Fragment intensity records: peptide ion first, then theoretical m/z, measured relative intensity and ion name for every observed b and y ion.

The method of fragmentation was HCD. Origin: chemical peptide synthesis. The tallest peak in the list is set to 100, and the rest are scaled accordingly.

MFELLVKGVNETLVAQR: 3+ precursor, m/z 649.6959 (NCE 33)
[
mass_to_charge=175.119; y=15; ann=y1
mass_to_charge=279.116; y=58; ann=b2
mass_to_charge=303.178; y=9; ann=y2
mass_to_charge=374.215; y=49; ann=y3
mass_to_charge=408.159; y=46; ann=b3
mass_to_charge=473.283; y=66; ann=y4
mass_to_charge=521.243; y=12; ann=b4
mass_to_charge=586.367; y=40; ann=y5
mass_to_charge=607.846; y=71; ann=y11++
mass_to_charge=630.836; y=1; ann=b11++
mass_to_charge=634.327; y=6; ann=b5
mass_to_charge=657.380; y=41; ann=y12++
mass_to_charge=687.415; y=41; ann=y6
mass_to_charge=713.922; y=29; ann=y13++
mass_to_charge=733.395; y=4; ann=b6
mass_to_charge=770.464; y=39; ann=y14++
mass_to_charge=816.457; y=16; ann=y7
mass_to_charge=834.986; y=47; ann=y15++
mass_to_charge=908.520; y=22; ann=y16++
mass_to_charge=918.512; y=4; ann=b8
mass_to_charge=930.500; y=39; ann=y8
mass_to_charge=1017.580; y=4; ann=b9
mass_to_charge=1029.569; y=14; ann=y9
mass_to_charge=1086.590; y=100; ann=y10
mass_to_charge=1131.623; y=1; ann=b10
mass_to_charge=1214.685; y=35; ann=y11
mass_to_charge=1260.666; y=1; ann=b11
mass_to_charge=1313.754; y=9; ann=y12
mass_to_charge=1426.838; y=1; ann=y13
]

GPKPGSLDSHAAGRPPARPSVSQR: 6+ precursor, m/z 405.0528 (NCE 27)
[
mass_to_charge=155.081; y=12; ann=b2
mass_to_charge=175.119; y=7; ann=y1
mass_to_charge=262.645; y=2; ann=b6++
mass_to_charge=283.176; y=12; ann=b3
mass_to_charge=337.185; y=3; ann=y6++
mass_to_charge=390.210; y=12; ann=y3
mass_to_charge=436.581; y=7; ann=y12+++
mass_to_charge=437.251; y=17; ann=b5
mass_to_charge=460.260; y=42; ann=y13+++
mass_to_charge=483.939; y=100; ann=y14+++
mass_to_charge=499.281; y=3; ann=y9++
mass_to_charge=524.283; y=25; ann=b6
mass_to_charge=529.626; y=19; ann=y15+++
mass_to_charge=547.807; y=15; ann=y10++
mass_to_charge=558.636; y=27; ann=y16+++
mass_to_charge=596.979; y=51; ann=y17+++
mass_to_charge=634.673; y=5; ann=y18+++
mass_to_charge=637.367; y=6; ann=b7
mass_to_charge=663.684; y=9; ann=y19+++
mass_to_charge=682.691; y=21; ann=y20+++
]

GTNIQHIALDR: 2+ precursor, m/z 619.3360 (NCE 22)
[
mass_to_charge=175.119; y=45; ann=y1
mass_to_charge=273.119; y=32; ann=b3
mass_to_charge=386.203; y=37; ann=b4
mass_to_charge=403.230; y=12; ann=y3
mass_to_charge=474.267; y=43; ann=y4
mass_to_charge=483.280; y=10; ann=y8++
mass_to_charge=514.262; y=13; ann=b5
mass_to_charge=540.301; y=48; ann=y9++
mass_to_charge=587.351; y=45; ann=y5
mass_to_charge=590.825; y=9; ann=y10++
mass_to_charge=651.321; y=29; ann=b6
mass_to_charge=724.410; y=80; ann=y6
mass_to_charge=764.405; y=42; ann=b7
mass_to_charge=835.442; y=23; ann=b8
mass_to_charge=852.469; y=100; ann=y7
mass_to_charge=948.526; y=9; ann=b9
mass_to_charge=1063.553; y=52; ann=b10
]

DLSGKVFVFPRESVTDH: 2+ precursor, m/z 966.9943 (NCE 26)
[
mass_to_charge=156.077; y=49; ann=y1
mass_to_charge=229.118; y=9; ann=b2
mass_to_charge=271.104; y=13; ann=y2
mass_to_charge=316.150; y=5; ann=b3
mass_to_charge=372.151; y=17; ann=y3
mass_to_charge=373.172; y=5; ann=b4
mass_to_charge=471.220; y=3; ann=y4
mass_to_charge=501.267; y=22; ann=b5
mass_to_charge=558.252; y=5; ann=y5
mass_to_charge=600.335; y=61; ann=b6
mass_to_charge=667.330; y=1; ann=y11++
mass_to_charge=687.294; y=2; ann=y6
mass_to_charge=716.865; y=3; ann=y12++
mass_to_charge=747.404; y=24; ann=b7
mass_to_charge=780.912; y=9; ann=y13++
mass_to_charge=781.422; y=7; ann=b14++
mass_to_charge=809.423; y=19; ann=y14++
mass_to_charge=831.946; y=6; ann=b15++
mass_to_charge=843.396; y=4; ann=y7
mass_to_charge=846.472; y=31; ann=b8
mass_to_charge=852.939; y=31; ann=y15++
mass_to_charge=889.460; y=100; ann=b16++
mass_to_charge=909.481; y=31; ann=y16++
mass_to_charge=940.448; y=51; ann=y8
mass_to_charge=993.540; y=19; ann=b9
mass_to_charge=1087.517; y=55; ann=y9
mass_to_charge=1090.593; y=2; ann=b10
mass_to_charge=1186.585; y=27; ann=y10
mass_to_charge=1333.654; y=56; ann=y11
mass_to_charge=1375.737; y=3; ann=b12
mass_to_charge=1432.722; y=30; ann=y12
mass_to_charge=1462.769; y=2; ann=b13
mass_to_charge=1561.837; y=5; ann=b14
mass_to_charge=1662.885; y=3; ann=b15
mass_to_charge=1777.912; y=13; ann=b16
]

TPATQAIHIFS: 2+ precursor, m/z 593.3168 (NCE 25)
[
mass_to_charge=106.050; y=1; ann=y1
mass_to_charge=199.108; y=17; ann=b2
mass_to_charge=253.118; y=23; ann=y2
mass_to_charge=270.145; y=18; ann=b3
mass_to_charge=366.202; y=4; ann=y3
mass_to_charge=371.193; y=10; ann=b4
mass_to_charge=408.224; y=1; ann=y7++
mass_to_charge=410.719; y=95; ann=b8++
mass_to_charge=458.748; y=6; ann=y8++
mass_to_charge=467.261; y=100; ann=b9++
mass_to_charge=494.267; y=4; ann=y9++
mass_to_charge=499.251; y=4; ann=b5
mass_to_charge=503.261; y=18; ann=y4
mass_to_charge=540.795; y=48; ann=b10++
mass_to_charge=542.793; y=49; ann=y10++
mass_to_charge=570.288; y=7; ann=b6
mass_to_charge=616.345; y=6; ann=y5
mass_to_charge=683.372; y=12; ann=b7
mass_to_charge=687.382; y=11; ann=y6
mass_to_charge=815.441; y=11; ann=y7
mass_to_charge=820.431; y=26; ann=b8
mass_to_charge=916.489; y=21; ann=y8
mass_to_charge=933.515; y=20; ann=b9
mass_to_charge=987.526; y=21; ann=y9
mass_to_charge=1084.579; y=3; ann=y10
]

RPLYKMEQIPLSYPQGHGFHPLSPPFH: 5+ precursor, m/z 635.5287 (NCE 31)
[
mass_to_charge=156.077; y=100; ann=y1
mass_to_charge=254.161; y=6; ann=b2
mass_to_charge=303.145; y=9; ann=y2
mass_to_charge=360.187; y=11; ann=y9+++
mass_to_charge=367.245; y=10; ann=b3
mass_to_charge=395.226; y=5; ann=b6++
mass_to_charge=397.713; y=27; ann=y7++
mass_to_charge=400.198; y=20; ann=y3
mass_to_charge=459.747; y=5; ann=b7++
mass_to_charge=466.243; y=4; ann=y8++
mass_to_charge=497.251; y=90; ann=y4
mass_to_charge=518.925; y=38; ann=y14+++
mass_to_charge=523.776; y=18; ann=b8++
mass_to_charge=530.309; y=28; ann=b4
mass_to_charge=539.777; y=5; ann=y9++
mass_to_charge=568.288; y=9; ann=y10++
mass_to_charge=580.318; y=58; ann=b9++
mass_to_charge=584.283; y=49; ann=y5
mass_to_charge=602.290; y=7; ann=y16+++
mass_to_charge=628.845; y=11; ann=b10++
mass_to_charge=636.817; y=8; ann=y11++
mass_to_charge=658.404; y=12; ann=b5
mass_to_charge=665.328; y=26; ann=y12++
mass_to_charge=685.387; y=11; ann=b11++
mass_to_charge=697.367; y=10; ann=y6
mass_to_charge=728.903; y=22; ann=b12++
mass_to_charge=748.386; y=4; ann=b19+++
mass_to_charge=777.884; y=60; ann=y14++
mass_to_charge=789.444; y=7; ann=b6
mass_to_charge=794.072; y=11; ann=b20+++
mass_to_charge=794.420; y=51; ann=y7
mass_to_charge=810.434; y=11; ann=b13++
mass_to_charge=859.415; y=9; ann=y15++
mass_to_charge=902.931; y=13; ann=y16++
mass_to_charge=918.487; y=9; ann=b7
mass_to_charge=931.478; y=6; ann=y8
mass_to_charge=959.473; y=7; ann=y17++
mass_to_charge=1006.509; y=3; ann=y26+++
mass_to_charge=1008.000; y=3; ann=y18++
mass_to_charge=1046.545; y=8; ann=b8
mass_to_charge=1048.541; y=4; ann=b18++
mass_to_charge=1078.547; y=7; ann=y9
mass_to_charge=1135.568; y=6; ann=y10
mass_to_charge=1159.629; y=15; ann=b9
]

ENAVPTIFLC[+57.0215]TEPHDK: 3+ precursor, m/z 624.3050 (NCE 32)
[
mass_to_charge=147.113; y=8; ann=y1
mass_to_charge=244.093; y=20; ann=b2
mass_to_charge=262.140; y=9; ann=y2
mass_to_charge=313.151; y=2; ann=y5++
mass_to_charge=315.130; y=38; ann=b3
mass_to_charge=399.199; y=6; ann=y3
mass_to_charge=414.198; y=8; ann=b4
mass_to_charge=443.690; y=4; ann=y7++
mass_to_charge=496.251; y=68; ann=y4
mass_to_charge=500.232; y=5; ann=y8++
mass_to_charge=573.766; y=8; ann=y9++
mass_to_charge=612.299; y=2; ann=b6
mass_to_charge=625.294; y=7; ann=y5
mass_to_charge=630.308; y=11; ann=y10++
mass_to_charge=680.832; y=7; ann=y11++
mass_to_charge=725.383; y=5; ann=b7
mass_to_charge=726.342; y=23; ann=y6
mass_to_charge=729.358; y=100; ann=y12++
mass_to_charge=778.893; y=5; ann=y13++
mass_to_charge=886.372; y=62; ann=y7
mass_to_charge=999.456; y=51; ann=y8
mass_to_charge=1146.525; y=58; ann=y9
mass_to_charge=1259.609; y=22; ann=y10
mass_to_charge=1360.657; y=9; ann=y11
mass_to_charge=1457.709; y=4; ann=y12
]